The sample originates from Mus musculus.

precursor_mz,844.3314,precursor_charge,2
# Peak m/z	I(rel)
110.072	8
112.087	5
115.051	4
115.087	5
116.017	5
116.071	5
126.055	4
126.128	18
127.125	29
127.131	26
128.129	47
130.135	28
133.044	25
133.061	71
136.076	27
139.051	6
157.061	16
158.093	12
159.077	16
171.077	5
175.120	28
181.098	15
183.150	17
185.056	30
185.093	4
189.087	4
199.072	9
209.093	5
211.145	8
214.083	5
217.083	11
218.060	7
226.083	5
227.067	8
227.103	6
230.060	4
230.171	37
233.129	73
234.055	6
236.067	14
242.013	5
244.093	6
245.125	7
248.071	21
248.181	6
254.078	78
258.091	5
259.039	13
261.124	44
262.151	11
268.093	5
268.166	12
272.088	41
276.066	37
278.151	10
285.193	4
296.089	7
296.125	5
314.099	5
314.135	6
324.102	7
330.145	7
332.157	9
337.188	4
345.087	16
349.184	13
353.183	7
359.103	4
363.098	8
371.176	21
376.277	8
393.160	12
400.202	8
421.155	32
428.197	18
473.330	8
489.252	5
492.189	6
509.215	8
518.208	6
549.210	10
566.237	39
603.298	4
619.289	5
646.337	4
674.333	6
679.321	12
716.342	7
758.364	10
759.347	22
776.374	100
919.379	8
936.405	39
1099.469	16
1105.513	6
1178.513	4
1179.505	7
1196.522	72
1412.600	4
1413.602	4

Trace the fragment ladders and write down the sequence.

For precursor m/z 844.3314 and charge 2+: neutral mass 1686.648 Da.

y series (read from the C-terminus; start 19.018, water plus a proton):
y1 175.120: +156.102 = R
y2 262.151: +87.031 = S
y3 349.184: +87.033 = S
y4 509.215: +160.031 = C(+57.02)
y5 566.237: +57.022 = G
y6 679.321: +113.084 = L/I
y7 776.374: +97.053 = P
y8 936.405: +160.031 = C(+57.02)
y9 1099.469: +163.064 = Y
y10 1196.522: +97.053 = P
y12 1412.600: +216.078 = a gap, perhaps D + T, or E + S
Final y -> MH+: 275.06 = a gap, perhaps C(+57.02) + D

b series, read from the N-terminus, starting from a proton (1.007):
b2 276.066: +275.059 = a gap, perhaps C(+57.02) + D
b3 363.098: +87.032 = S

Joining the ladders at b 363.098 and y 1196.522: 129.04 = E

These singly charged ions give only part of the sequence: [275.059]SEPYC(cam)PLGC(cam)SSR. Leu and Ile weigh the same, so both are written L.

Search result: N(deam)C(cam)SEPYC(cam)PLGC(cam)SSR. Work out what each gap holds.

275.059 = N(deam)C(cam) (calculated 275.058)
Total: 1686.644 Da calculated, 1686.648 Da from the precursor.

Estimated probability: 0.99
Assignments:
mz,ion
776.374,y7
1196.522,y10
566.237,y5
936.405,y8
276.066,b2
421.155,int PYC(cam)
175.120,y1
136.076,Imm-Y
133.044,Imm-C(cam)
759.347,y7-17
248.071,a2
371.176,int C(cam)PL
428.197,int C(cam)PLG
1099.469,y9
345.087,b3-18
259.039,b2-17
349.184,y3
679.321,y6
158.093,y1-17
268.166,int PLG
262.151,y2
549.210,y5-17
758.364,y7-18
332.157,y3-17
509.215,y4
919.379,y8-17
363.098,b3
1179.505,y10-17
245.125,y2-17
314.135,int SEP
518.208,int PYC(cam)P
492.189,y4-17
296.125,int SEP-18
112.087,Imm-R-17
1178.513,y10-18
1413.602,y12 isotope
1412.600,y12